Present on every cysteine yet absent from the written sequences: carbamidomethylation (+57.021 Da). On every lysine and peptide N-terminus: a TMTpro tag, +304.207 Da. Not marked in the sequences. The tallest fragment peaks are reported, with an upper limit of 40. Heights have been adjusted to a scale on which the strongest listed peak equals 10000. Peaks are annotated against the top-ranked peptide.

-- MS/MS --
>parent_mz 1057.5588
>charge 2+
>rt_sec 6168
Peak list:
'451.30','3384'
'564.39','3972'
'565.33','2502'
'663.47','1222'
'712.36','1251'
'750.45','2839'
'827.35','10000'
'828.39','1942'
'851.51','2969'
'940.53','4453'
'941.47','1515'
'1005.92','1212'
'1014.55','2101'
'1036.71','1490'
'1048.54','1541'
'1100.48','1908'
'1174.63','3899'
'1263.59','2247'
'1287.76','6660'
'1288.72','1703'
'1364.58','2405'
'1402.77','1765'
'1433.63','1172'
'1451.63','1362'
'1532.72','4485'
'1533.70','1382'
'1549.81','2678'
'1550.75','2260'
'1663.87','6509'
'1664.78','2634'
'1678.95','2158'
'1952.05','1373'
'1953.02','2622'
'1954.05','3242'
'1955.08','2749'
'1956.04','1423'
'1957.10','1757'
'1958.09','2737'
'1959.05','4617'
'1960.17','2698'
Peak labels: 451.30 (y(1)); 564.39 (y(2)); 565.33 (b(2)); 663.47 (y(3)); 712.36 (b(3)); 750.45 (y(4)); 827.35 (b(4)); 828.39 (b(4) 13C); 851.51 (y(5)); 940.53 (b(5)); 941.47 (b(5) 13C); 1014.55 (y(6)); 1048.54 (precursor-H2O²⁺); 1100.48 (b(6)); 1174.63 (y(7)); 1263.59 (b(7)); 1287.76 (y(8)); 1288.72 (y(8) 13C); 1364.58 (b(8)); 1402.77 (y(9)); 1433.63 (b(9)-H2O); 1451.63 (b(9)); 1532.72 (b(10)-H2O); 1533.70 (b(10)-H2O 13C); 1549.81 (y(10)); 1550.75 (b(10)); 1663.87 (b(11)); 1664.78 (b(11) 13C); 1678.95 (y(11))
Assignment: MEFDICYTSVLK (confidence 99%)
Modifications: only the fixed ones; Molecular formula: C83[13C]14H154N16[15N]4O27S2; Calculated monoisotopic mass: 2113.1085 Da; Bond coverage: 11 of 11; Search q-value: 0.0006; Organism: Macaca mulatta; Residues the ladder does not order: none

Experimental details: This sample is of Macaca mulatta origin. Sample conditions: run type: fraction series; material: seminal fluid; mixed conditions: pre-THC, moderate THC, heavy THC and post-discontinuation samples plus pooled reference. Enzyme used for proteolysis: trypsin. Acquisition was done on Orbitrap Fusion. MS2 resolution: low (0.5 m/z tolerance).